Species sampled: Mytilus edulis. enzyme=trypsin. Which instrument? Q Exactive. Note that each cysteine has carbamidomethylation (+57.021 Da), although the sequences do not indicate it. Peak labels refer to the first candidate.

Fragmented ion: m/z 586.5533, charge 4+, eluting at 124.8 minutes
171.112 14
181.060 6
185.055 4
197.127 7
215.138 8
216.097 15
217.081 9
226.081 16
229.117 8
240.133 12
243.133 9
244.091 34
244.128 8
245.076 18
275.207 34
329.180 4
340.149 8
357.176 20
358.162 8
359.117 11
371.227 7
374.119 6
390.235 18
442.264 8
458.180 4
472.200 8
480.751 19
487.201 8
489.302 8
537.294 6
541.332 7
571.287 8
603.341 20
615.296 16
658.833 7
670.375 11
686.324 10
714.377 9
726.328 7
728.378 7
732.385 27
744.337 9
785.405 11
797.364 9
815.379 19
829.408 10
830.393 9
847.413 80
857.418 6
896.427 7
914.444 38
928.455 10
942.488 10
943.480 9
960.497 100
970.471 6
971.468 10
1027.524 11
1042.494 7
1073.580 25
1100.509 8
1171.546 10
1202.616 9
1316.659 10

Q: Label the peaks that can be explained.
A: y(2) +KK 275.207, y(3) +D 390.235, y(4) +V 489.302, y(5) +N 603.341, y(6) +E 732.385, y(7) +D 847.413, y(8) +L 960.497, y(8)++ 480.751, y(9) +I 1073.580, y(9)++ 537.294, y(10) +E 1202.616, y(11) +N 1316.659, y(11)++ 658.833, b(2) +VA 171.112, b(5) +EKI 541.332, b(6) +E 670.375, b(7) +D 785.405, b(8) +E 914.444, b(9) +I 1027.524, b(10)++ +N 571.287, y(6)-H2O 714.377, y(7)-H2O 829.408, y(7)-NH3 830.393, y(8)-H2O 942.488, y(8)-NH3 943.480, b(8)-H2O 896.427, int. IE-CO 215.138, int. NE-CO 216.097, int. ED-CO 217.081, int. NE-H2O 226.081, int. LD 229.117, int. IE 243.133, int. NE 244.091, int. DK 244.128, int. ED 245.076, int. AEK 329.180, int. IED-H2O 340.149, int. EIN 357.176, int. IED 358.162, int. DEN 359.117, int. EKI 371.227, int. EDE 374.119, int. AEKI 442.264, int. DEIN 472.200, int. IEDE 487.201

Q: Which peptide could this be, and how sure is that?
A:
* VAEKIEDEINEILDENVDKK - 99%

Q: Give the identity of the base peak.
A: It is y(8) at m/z 960.497: the last 8 residues (LDENVDKK), charge 1+.

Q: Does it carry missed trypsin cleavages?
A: 2 (after K4 and K19).